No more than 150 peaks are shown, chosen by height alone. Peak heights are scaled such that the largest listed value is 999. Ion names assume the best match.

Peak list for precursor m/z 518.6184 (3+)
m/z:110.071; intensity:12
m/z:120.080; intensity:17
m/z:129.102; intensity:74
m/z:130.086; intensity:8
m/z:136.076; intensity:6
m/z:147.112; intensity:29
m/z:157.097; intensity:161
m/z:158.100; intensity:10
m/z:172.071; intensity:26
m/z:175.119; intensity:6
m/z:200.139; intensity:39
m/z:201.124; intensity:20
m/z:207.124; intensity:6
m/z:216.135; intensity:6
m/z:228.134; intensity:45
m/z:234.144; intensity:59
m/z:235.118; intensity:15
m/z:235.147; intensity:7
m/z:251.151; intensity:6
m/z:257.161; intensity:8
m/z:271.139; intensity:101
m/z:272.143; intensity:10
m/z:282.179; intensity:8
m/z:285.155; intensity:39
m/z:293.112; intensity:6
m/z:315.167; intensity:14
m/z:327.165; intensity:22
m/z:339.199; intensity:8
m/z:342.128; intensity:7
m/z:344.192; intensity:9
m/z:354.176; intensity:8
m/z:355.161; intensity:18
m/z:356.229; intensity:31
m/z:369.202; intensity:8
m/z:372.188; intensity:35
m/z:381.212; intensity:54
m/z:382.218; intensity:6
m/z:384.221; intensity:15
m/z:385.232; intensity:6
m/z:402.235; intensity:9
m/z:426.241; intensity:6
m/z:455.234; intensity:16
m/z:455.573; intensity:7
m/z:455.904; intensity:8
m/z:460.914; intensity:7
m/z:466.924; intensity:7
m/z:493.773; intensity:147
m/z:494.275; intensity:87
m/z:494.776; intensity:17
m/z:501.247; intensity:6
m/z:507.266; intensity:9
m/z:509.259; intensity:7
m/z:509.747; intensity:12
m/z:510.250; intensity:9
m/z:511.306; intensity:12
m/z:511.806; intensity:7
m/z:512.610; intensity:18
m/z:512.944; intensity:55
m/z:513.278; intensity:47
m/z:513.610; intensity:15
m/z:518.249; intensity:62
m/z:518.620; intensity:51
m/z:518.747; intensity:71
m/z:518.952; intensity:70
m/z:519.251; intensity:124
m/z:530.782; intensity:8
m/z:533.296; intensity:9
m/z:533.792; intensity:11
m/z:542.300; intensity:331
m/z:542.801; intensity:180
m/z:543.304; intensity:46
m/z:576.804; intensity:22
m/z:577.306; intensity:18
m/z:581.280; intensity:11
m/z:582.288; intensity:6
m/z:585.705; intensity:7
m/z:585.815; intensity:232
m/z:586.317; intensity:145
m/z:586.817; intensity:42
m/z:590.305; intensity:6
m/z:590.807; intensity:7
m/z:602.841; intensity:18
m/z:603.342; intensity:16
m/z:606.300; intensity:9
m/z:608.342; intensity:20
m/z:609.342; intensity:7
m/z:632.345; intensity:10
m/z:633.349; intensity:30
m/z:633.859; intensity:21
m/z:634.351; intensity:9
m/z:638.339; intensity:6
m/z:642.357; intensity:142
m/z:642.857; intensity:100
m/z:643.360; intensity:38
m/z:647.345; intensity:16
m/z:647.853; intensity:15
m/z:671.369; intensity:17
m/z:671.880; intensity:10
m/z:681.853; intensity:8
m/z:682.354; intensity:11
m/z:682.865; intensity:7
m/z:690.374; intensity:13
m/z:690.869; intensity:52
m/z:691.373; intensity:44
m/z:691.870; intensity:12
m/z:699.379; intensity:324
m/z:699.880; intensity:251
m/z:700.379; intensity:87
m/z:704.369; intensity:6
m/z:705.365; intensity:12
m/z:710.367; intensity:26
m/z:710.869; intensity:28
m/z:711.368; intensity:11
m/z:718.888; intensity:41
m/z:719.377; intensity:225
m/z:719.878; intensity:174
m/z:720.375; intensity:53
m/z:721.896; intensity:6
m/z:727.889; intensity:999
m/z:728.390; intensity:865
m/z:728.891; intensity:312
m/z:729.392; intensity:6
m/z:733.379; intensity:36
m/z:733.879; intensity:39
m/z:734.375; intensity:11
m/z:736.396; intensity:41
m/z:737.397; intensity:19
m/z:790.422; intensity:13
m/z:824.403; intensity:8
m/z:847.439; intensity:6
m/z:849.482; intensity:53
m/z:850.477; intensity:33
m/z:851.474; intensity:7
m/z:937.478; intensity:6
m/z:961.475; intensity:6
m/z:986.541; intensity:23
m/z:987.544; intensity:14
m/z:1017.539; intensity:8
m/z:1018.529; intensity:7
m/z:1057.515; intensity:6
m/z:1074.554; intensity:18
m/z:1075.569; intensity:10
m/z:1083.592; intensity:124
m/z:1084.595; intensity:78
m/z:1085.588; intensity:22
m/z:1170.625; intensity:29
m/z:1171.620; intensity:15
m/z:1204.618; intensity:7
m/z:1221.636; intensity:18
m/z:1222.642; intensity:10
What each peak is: y1 +K 147.11, y2 +S 234.14, y3 +F 381.21, y5 +NI 608.34, y6 +Q 736.40, y7 +L 849.48, y8 +H 986.54, y8^2 493.77, y9 +P 1083.59, y9^2 542.30, y10 +S 1170.63, y10^2 585.82, y11^2 +L 642.36, y12^2 +N 699.38, y13^2 +G 727.89, b2 +VG 157.10, b3 +N 271.14, b4 +L 384.22, b7 +SPH 705.37, b10^2 +LQN 530.78, b13^2 +IFS 704.37, y1-17 130.09, y2-18 216.14, y6-17 719.38, y9-18^2 533.30, y9-17^2 533.79, y10-18^2 576.80, y11-18^2 633.35, y12-18^2 690.37, y12-17^2 690.87, y13-18^2 718.89, a2 129.10, a4 356.23, p-18^3 512.61, p-17^3 512.94, p^3 518.62, int. GN 172.07, int. NL-28 200.14, int. LS 201.12, int. PH-28 207.12, int. NL 228.13, int. PH 235.12, int. HL 251.15, int. GNL 285.16, int. NLS 315.17, int. GNLS 372.19, int. PHLQN 590.31, H immonium 110.07, F immonium 120.08, b2 iso1 158.10, y2 iso1 235.15, b3 iso1 272.14, y3 iso1 382.22, y8^2 iso1 494.28, y8^2 iso2 494.78, p-17^3 iso1 513.28, p-17^3 iso2 513.61, p^3 iso1 518.95, y9^2 iso1 542.80, y9^2 iso2 543.30, y10-18^2 iso1 577.31, y10^2 iso1 586.32, y10^2 iso2 586.82, y5 iso1 609.34, y11^2 iso1 642.86, y11^2 iso2 643.36, y12-17^2 iso1 691.37, y12-17^2 iso2 691.87, y12^2 iso1 699.88, y12^2 iso2 700.38, y6-17 iso1 720.38, y13^2 iso1 728.39, y13^2 iso2 728.89, y13^2 iso3 729.39, y6 iso1 737.40, y8 iso1 987.54, y9 iso1 1084.60, y10 iso1 1171.62
Possible identities: {"VGNLSPHLQNIFSK": "99%"}
PTMs: none | Chemical formula: C70H112N20O20 | Monoisotopic mass: 1552.8362 Da | Error: -1.8 ppm | Share of listed intensity explained: 84% | Bond coverage: 13 of 13 | Order not fixed by the main ion series: none

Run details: Sample details: run type: standard. Fragmentation mode: HCD. Source: synthetic peptides.